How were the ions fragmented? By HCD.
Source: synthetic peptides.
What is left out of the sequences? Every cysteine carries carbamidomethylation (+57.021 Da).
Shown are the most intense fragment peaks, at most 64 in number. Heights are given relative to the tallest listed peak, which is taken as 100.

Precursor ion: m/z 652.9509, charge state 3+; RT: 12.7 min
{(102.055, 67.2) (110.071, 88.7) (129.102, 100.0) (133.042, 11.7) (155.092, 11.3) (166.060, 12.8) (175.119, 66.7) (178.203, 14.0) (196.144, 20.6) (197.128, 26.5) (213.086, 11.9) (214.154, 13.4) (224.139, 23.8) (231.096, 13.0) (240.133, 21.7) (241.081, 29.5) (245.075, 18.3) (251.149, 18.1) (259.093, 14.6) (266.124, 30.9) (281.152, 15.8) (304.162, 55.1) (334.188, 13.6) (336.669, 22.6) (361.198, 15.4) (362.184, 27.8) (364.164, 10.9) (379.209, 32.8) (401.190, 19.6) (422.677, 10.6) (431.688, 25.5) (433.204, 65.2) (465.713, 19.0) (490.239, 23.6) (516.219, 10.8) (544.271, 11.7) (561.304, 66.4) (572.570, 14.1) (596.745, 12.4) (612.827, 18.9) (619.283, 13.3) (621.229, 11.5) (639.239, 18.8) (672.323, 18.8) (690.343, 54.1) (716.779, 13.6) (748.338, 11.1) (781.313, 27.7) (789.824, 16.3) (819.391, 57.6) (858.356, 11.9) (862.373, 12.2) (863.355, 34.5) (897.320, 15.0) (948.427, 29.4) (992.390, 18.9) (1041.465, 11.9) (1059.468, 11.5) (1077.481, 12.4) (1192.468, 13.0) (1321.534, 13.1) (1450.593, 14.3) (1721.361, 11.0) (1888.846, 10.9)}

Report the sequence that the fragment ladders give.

The precursor sits at m/z 652.9509 with charge 3+, so the neutral mass is 1955.831 Da.

y-ion series, C-terminus onward, starting at 19.018 (water plus a proton):
y1 175.119: +156.101 = R
y2 304.162: +129.043 = E
y3 433.204: +129.042 = E
y4 561.304: +128.100 = K
y5 690.343: +129.039 = E
y6 819.391: +129.048 = E
y7 948.427: +129.036 = E
y8 1077.481: +129.054 = E
y10 1321.534: +244.053 = maybe D + E; order not shown
y11 1450.593: +129.059 = E
Delta mass, final y ion to intact peptide (MH+): 506.25 = a stretch of undetermined residues

These singly charged ions give only part of the sequence: [gap 506.25]E[gap 244.053]EEEEKEER.

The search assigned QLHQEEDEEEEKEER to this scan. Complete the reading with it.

QLHQ accounts for the 506.25 gap (calc. 506.260).
ED accounts for the 244.053 gap (calc. 244.070).
Its calculated mass is 1955.834 Da, and the precursor gives 1955.831.

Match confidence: 99%
Assignments:
110.071 immonium H
102.055 immonium E
175.119 y1
561.304 y4
433.204 y3
819.391 y6
304.162 y2
690.343 y5
863.355 b7-NH3
379.209 b3
266.124 internal HQ
241.081 internal EE-H2O
948.427 y7
362.184 b3-NH3
781.313 y12-NH3++
431.688 b7-H2O++
224.139 b2-H2O
490.239 b4-NH3
336.669 y5-H2O++
401.190 y6-H2O++
465.713 y7-H2O++
992.390 b8-NH3
672.323 y5-H2O
245.075 internal ED
251.149 internal LH
789.824 y12++
281.152 y4++
361.198 b3-H2O
259.093 internal EE
1450.593 y11
572.570 y13+++
716.779 y11-H2O++
214.154 a2
619.283 b5-NH3
1321.534 y10
231.096 internal EE-CO
596.745 y9++
1077.481 y8
862.373 b7-H2O
858.356 y13++
544.271 y4-NH3
1059.468 y8-H2O
748.338 b6-NH3